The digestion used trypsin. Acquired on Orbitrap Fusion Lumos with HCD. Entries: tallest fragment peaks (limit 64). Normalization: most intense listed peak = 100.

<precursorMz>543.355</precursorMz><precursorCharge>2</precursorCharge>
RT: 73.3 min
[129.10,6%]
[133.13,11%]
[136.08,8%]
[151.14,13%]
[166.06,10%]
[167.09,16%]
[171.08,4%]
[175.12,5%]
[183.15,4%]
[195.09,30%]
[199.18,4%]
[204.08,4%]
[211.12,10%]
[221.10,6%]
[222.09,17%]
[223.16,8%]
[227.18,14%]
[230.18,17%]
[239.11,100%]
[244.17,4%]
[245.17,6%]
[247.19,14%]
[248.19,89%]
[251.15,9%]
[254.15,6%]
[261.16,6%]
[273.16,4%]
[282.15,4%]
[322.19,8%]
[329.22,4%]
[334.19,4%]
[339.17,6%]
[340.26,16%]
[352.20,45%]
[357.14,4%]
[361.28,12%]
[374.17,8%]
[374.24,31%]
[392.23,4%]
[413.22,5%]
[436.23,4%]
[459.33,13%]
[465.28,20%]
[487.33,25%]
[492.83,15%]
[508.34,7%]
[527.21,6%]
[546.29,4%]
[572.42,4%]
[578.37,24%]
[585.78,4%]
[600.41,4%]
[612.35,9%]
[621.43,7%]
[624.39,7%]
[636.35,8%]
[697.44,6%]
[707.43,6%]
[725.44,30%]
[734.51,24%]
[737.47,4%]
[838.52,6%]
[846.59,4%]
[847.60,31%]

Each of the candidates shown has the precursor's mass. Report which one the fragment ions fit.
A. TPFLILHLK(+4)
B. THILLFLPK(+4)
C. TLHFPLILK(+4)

Result: B, THILLFLPK(+4).

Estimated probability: 0.99
Explained peaks: 151.14: y1+, 248.19: y2+, 361.28: y3+, 508.34: y4+, 621.43: y5+, 734.51: y6+, 847.60: y7+, 492.83: y8++, 239.11: b2+, 352.20: b3+, 465.28: b4+, 578.37: b5+, 725.44: b6+, 838.52: b7+, 133.13: y1-H2O+, 230.18: y2-H2O+, 221.10: b2-H2O+, 334.19: b3-H2O+, 707.43: b6-H2O+, 211.12: a2+, 697.44: a6+, 199.18: internal IL-CO, 223.16: internal HI-CO, 227.18: internal IL, 251.15: internal HI, 261.16: internal LF, 340.26: internal ILL, 374.24: internal LLF, 487.33: internal ILLF